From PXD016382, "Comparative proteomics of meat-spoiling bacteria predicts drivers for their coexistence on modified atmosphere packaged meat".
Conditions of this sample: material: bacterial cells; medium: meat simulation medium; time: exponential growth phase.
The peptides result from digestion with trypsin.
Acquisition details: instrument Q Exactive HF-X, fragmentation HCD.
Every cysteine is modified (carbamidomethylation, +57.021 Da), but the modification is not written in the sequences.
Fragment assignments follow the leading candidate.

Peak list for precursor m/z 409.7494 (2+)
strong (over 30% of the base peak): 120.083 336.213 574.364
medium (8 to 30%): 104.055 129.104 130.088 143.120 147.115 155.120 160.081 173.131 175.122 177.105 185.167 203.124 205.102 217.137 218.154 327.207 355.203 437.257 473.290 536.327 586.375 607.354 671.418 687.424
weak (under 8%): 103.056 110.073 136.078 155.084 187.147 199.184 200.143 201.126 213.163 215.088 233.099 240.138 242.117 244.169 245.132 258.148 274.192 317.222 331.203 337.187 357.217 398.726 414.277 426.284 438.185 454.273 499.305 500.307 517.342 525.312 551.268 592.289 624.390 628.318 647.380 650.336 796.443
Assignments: y1 +K 147.115, y2 +A 218.154, y3 +V 317.222, y5 +SI 517.342, y6 +G 574.364, y7 +P 671.418, y7++ 336.213, b2 +FP 245.132, y1-H2O 129.104, y1-NH3 130.088, y2-H2O 200.143, y2-NH3 201.126, y7-H2O++ 327.207, a2 217.137, int(PG) 155.084, int(IV-CO) 185.167, int(IV) 213.163, int(GSI-H2O) 240.138, int(PGS) 242.117, int(GSI) 258.148, int(PGSI) 355.203, int(GSIV) 357.217, int(PGSIV) 454.273, int(PGSIVA) 525.312, imm F 120.083
Hits:
- FPGSIVAK: firm, 99%
PTMs: none | Monoisotopic mass: 817.4698 Da | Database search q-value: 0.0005 | Precursor neutral mass: 817.484 Da